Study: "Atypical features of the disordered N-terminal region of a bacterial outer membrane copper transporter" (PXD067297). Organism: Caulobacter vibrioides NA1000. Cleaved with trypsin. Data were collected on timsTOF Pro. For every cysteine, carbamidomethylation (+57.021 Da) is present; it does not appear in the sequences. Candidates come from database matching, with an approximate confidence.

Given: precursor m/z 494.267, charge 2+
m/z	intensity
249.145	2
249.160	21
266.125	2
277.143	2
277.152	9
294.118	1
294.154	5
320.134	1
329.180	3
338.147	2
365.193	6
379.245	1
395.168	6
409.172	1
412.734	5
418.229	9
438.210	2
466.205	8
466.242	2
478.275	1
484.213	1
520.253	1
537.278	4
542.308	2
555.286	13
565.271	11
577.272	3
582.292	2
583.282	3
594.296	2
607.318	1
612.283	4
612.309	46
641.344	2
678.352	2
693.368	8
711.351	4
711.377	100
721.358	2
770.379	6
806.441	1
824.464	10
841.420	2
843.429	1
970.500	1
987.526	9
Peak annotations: y4 at 418.229, y5 at 555.286, y6 at 612.309, y7 at 711.377, y8 at 824.464, y8(2+) at 412.734, b2 at 277.152, b6 at 641.344, b7 at 770.379, b8 at 841.420, y3-18 at 329.180, y5-18 at 537.278, y6-18 at 594.296, y7-18 at 693.368, y8-18 at 806.441, a2 at 249.160, precursor at 987.526, internal GHA at 266.125, internal VGH at 294.154, internal HAE-18 at 320.134, internal HAE at 338.147, internal VGHA at 365.193, internal GHAE at 395.168
Suggested sequence: YIVGHAEAK
Confidence in the match: 99%
Lower-ranked matches: none found
Elemental formula: C45H70N12O13
Matched intensity: 82%
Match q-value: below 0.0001
Species: Caulobacter vibrioides